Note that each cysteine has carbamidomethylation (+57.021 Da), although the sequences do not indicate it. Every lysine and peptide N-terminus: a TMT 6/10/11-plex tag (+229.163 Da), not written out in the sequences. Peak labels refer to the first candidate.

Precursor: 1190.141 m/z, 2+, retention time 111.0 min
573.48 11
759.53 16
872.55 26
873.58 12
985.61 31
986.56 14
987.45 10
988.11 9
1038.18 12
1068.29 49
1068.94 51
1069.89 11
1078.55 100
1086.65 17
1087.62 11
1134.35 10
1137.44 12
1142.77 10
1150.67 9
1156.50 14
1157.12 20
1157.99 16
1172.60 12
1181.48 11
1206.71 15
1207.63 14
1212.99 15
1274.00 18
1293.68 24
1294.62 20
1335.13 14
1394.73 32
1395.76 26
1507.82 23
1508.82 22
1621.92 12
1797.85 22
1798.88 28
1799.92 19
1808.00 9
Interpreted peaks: 573.48 (b(3)); 759.53 (b(4)); 872.55 (b(5)); 873.58 (b(5) M+1); 985.61 (b(6)); 986.56 (b(6) M+1); 1086.65 (b(7)); 1087.62 (b(7) M+1); 1181.48 (prec-H2O++); 1206.71 (y(9)); 1293.68 (y(10)); 1294.62 (y(10) M+1); 1394.73 (y(11)); 1395.76 (y(11) M+1); 1507.82 (y(12)); 1508.82 (y(12) M+1)
Assignment: NTQWLLTSGTTEANAWK
Match confidence: 0.90
Other contenders: -
Modified residues: only the fixed ones
Molecular formula: C101[13C]8H169N25[15N]2O32
Calculated monoisotopic mass: 2378.2636 Da
Cleavages seen: 6 of 16
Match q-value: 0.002
Neutral mass: 2378.267 Da
Termini: one end was not made by the enzyme
Order not fixed by the main ion series: N1-Q3, G9-K17

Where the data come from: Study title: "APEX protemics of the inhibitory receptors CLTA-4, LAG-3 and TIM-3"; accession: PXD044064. The sample was prepared from Mus musculus. Recorded for this sample: strain: CL4 TCR transgenic BALB/c; material: CD8+ cytotoxic T cells; medium: IL-2 medium; extract: streptavidin pull-down of APEX2 biotinylated proteins. Digestion: trypsin. The instrument was Orbitrap Fusion, and the fragmentation method was CID. Fragments were measured at unit resolution, so match them within 0.5 m/z.